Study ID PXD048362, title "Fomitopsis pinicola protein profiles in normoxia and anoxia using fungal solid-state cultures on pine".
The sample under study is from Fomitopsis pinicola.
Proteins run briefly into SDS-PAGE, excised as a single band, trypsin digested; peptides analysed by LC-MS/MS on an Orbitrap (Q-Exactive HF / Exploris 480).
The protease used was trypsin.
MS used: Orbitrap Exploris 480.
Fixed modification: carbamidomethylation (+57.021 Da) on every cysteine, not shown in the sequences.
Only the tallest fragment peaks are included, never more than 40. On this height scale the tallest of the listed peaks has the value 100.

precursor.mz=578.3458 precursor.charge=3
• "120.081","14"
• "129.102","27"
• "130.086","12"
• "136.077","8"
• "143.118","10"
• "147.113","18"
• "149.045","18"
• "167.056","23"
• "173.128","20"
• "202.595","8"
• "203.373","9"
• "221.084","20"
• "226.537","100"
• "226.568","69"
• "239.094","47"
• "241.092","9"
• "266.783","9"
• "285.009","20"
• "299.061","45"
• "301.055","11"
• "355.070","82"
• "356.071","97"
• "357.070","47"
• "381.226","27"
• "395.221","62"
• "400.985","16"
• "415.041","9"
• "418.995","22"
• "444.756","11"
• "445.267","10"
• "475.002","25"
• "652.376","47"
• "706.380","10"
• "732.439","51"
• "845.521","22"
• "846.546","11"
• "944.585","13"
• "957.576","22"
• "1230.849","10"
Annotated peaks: y6+ (732.439) | y7+ (845.521) | y8+ (944.585) | b6+ (652.376) | b7++ (395.221) | b8++ (444.756) | immonium F (120.081)
First choice: VRDIPAHVLPFVITR (good)
Modified residues: none | Chemical formula: C81H133N23O19 | Mass error: +0.4 ppm | Explained intensity: 20% | Cleavages seen: 4 of 14 | From protein: K Homology domain-containing protein (FOMPIDRAFT_1024915, S8FH79) | Location: 263-277